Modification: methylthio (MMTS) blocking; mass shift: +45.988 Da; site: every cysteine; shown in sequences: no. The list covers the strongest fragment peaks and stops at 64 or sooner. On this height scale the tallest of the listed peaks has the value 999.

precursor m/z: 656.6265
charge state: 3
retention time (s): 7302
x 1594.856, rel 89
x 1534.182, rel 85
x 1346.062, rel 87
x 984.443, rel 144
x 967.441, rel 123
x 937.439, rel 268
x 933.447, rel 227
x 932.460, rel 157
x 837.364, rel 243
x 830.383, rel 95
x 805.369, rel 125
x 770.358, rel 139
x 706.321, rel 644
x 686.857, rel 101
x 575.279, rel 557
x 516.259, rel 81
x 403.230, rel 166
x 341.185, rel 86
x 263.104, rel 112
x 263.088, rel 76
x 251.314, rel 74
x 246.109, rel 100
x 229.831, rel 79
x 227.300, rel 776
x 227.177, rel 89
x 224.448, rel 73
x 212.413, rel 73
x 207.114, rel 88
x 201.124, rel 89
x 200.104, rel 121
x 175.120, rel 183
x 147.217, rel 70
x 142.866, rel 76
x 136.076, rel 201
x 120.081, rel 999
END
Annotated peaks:
m/z 175.120: y1
m/z 403.230: y3
m/z 575.279: y5
m/z 706.321: y6
m/z 837.364: y7
m/z 984.443: b9
m/z 263.088: int. MM
m/z 120.081: Imm-F
Call: FPSPFFSSSFMMGDLDR
Est. probability: 0.90
Modifications: none; Molecular formula: C90H126N20O26S2; Mass error: -0.9 ppm; Explained intensity: 45%; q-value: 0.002; Observed mass: 1966.858 Da; Order not fixed by the main ion series: F1-S9, G13-D14, L15-D16

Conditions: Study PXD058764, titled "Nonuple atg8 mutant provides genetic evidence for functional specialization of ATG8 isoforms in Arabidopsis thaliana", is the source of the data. Source species: Arabidopsis thaliana. Sample conditions: strain: Col-0; material: seedlings, 7-day-old; extract: streptavidin pull-down of biotinylated proteins, on-bead trypsin digest. Cleavage enzyme: trypsin. Acquisition: HCD on Orbitrap Exploris 480.